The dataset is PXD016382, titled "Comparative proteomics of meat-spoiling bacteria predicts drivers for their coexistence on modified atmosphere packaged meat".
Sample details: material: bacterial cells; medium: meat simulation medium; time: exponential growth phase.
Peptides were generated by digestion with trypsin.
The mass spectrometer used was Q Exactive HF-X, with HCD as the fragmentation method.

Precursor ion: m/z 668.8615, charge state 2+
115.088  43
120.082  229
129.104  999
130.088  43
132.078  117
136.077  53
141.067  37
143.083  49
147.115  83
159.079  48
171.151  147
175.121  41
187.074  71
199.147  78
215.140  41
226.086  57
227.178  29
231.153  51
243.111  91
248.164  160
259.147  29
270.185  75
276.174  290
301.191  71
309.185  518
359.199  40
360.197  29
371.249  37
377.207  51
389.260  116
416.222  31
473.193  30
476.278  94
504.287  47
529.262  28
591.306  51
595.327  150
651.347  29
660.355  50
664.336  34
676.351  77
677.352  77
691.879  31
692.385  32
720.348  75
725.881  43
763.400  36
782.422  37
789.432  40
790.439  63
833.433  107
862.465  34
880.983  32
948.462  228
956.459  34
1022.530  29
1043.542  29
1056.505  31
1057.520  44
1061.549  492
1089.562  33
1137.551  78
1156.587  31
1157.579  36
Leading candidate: FKLDLEDVETK (0.99)
Mass error: +12.1 ppm; Intensity explained: 58%; Observed mass: 1335.708 Da
Peak labels: {"129.10": "y1-H2O", "1061.55": "y9", "276.17": "b2", "120.08": "F immonium", "948.46": "y8", "248.16": "y2", "595.33": "y10^2+", "389.26": "b3", "833.43": "y7", "476.28": "y4", "147.12": "y1", "720.35": "y6", "377.21": "y3", "591.31": "y5", "660.36": "prec-NH3^2+", "504.29": "b4", "130.09": "y1-NH3", "359.20": "y3-H2O", "371.25": "b3-H2O", "1089.56": "b9", "473.19": "int. DLED", "1043.54": "y9-H2O", "259.15": "b2-NH3"}